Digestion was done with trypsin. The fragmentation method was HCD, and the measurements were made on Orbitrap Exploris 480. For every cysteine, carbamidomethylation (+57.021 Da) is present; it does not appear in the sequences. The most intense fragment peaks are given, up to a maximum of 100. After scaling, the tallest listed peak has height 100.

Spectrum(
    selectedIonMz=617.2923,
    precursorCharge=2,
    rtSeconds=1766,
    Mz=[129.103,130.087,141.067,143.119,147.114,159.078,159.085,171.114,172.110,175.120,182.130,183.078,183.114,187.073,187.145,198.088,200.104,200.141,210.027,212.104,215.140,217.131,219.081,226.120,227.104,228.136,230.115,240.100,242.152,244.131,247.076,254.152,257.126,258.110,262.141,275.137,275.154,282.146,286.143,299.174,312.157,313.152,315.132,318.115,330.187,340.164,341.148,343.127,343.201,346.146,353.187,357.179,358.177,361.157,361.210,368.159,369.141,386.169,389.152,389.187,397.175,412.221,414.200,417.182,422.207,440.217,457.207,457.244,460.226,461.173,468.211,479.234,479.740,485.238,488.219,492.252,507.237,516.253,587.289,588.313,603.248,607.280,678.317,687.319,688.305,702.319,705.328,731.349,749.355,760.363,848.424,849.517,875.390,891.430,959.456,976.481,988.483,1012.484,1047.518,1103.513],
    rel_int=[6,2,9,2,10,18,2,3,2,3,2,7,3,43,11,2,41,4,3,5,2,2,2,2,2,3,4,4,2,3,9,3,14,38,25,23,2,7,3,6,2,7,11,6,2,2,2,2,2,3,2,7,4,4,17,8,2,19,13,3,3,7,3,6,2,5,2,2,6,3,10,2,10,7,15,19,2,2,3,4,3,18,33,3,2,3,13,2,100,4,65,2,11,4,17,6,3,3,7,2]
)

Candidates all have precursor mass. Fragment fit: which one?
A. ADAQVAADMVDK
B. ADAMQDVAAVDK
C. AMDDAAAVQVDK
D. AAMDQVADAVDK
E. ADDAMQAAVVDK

A = ADAQVAADMVDK. The b and y ions that match come to 14 for A, 8 for B, 6 for C, 5 for D and 5 for E.

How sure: confident, 99%
Assigned peaks: [(129.103, "y1-H2O"), (130.087, "y1-NH3"), (143.119, "internal VA-CO"), (147.114, "y1"), (159.078, "a2"), (171.114, "internal VA"), (172.110, "internal AQ-CO"), (187.073, "b2"), (200.104, "internal AQ"), (200.141, "internal QV-CO"), (219.081, "internal DM-CO"), (228.136, "internal QV"), (230.115, "a3"), (240.100, "b3-H2O"), (242.152, "internal VAA"), (244.131, "y2-H2O"), (247.076, "internal DM"), (258.110, "b3"), (262.141, "y2"), (299.174, "internal AQV"), (315.132, "internal DAQ"), (318.115, "internal ADM"), (343.201, "y3-H2O"), (346.146, "internal DMV"), (357.179, "internal VAAD"), (358.177, "a4"), (361.210, "y3"), (368.159, "b4-H2O"), (369.141, "b4-NH3"), (386.169, "b4"), (389.152, "internal AADM"), (414.200, "internal DAQV"), (417.182, "internal ADMV"), (457.244, "a5"), (461.173, "internal DMVD"), (468.211, "b5-NH3"), (479.740, "y9-H2O²⁺"), (485.238, "b5"), (492.252, "y4"), (607.280, "y5"), (678.317, "y6"), (731.349, "y7-H2O"), (749.355, "y7"), (848.424, "y8"), (959.456, "y9-NH3"), (976.481, "y9"), (1047.518, "y10")]